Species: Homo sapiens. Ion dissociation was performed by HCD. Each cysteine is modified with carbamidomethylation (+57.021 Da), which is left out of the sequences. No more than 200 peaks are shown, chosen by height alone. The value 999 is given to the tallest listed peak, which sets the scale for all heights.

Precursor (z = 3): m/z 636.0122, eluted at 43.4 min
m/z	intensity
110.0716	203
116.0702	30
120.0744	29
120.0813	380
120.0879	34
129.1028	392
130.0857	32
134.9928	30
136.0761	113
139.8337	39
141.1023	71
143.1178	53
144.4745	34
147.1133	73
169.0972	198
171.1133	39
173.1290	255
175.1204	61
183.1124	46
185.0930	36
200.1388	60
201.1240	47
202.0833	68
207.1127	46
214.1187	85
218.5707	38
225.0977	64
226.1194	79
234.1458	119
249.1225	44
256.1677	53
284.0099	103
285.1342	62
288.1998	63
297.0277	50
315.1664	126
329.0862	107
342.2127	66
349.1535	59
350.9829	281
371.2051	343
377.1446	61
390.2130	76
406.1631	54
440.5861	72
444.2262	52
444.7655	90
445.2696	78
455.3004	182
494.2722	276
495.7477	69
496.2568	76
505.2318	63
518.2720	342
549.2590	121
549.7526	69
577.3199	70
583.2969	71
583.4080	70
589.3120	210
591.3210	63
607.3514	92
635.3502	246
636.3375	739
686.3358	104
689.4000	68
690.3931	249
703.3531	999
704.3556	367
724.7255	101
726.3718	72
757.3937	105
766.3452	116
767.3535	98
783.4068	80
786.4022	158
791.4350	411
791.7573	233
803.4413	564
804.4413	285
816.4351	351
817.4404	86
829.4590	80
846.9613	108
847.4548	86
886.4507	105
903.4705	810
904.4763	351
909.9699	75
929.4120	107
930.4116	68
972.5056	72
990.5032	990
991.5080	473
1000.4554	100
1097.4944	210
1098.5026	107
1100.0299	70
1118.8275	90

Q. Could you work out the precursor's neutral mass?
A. The m/z less the proton mass (1.00728), all multiplied by 3, is 1905.015 Da.

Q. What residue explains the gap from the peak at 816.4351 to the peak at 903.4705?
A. The gap comes to 87.0354. The residue that fits is serine (S), residue mass 87.0320.

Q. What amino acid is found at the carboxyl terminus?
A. Lysine, written K.

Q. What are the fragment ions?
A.
147.1133: y1 +K
234.1458: y2 +S
371.2051: y3 +H
518.2720: y4 +F
589.3120: y5 +A
703.3531: y6 +N
816.4351: y7 +I
903.4705: y8 +S
990.5032: y9 +S
495.7477: y9²⁺
726.3718: y13²⁺
846.9613: y15²⁺ +KI
214.1187: b2 +VN
342.2127: b3 +K
455.3004: b4 +I
689.4000: b6 +FS
803.4413: b7 +N
129.1028: y1-H2O
130.0857: y1-NH3
686.3358: y6-NH3
886.4507: y8-NH3
972.5056: y9-H2O
173.1290: IS-CO internal
183.1124: IS-H2O internal
201.1240: IS internal
202.0833: SN internal
225.0977: HS internal
285.1342: FH internal
315.1664: SNI internal
349.1535: FSN internal
110.0716: imm H
120.0813: imm F
704.3556: y6 13C
804.4413: b7 13C
817.4404: y7 13C
904.4763: y8 13C
991.5080: y9 13C

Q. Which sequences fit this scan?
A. VNKIFSNISSINAFHSK (prob. 99%)

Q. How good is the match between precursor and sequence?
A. The calculated m/z equals 636.0109; accordingly, the error equals +2.1 ppm.

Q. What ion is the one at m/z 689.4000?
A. For m/z 689.4000, the assignment is b6: the first 6 residues (VNKIFS), charge 1+.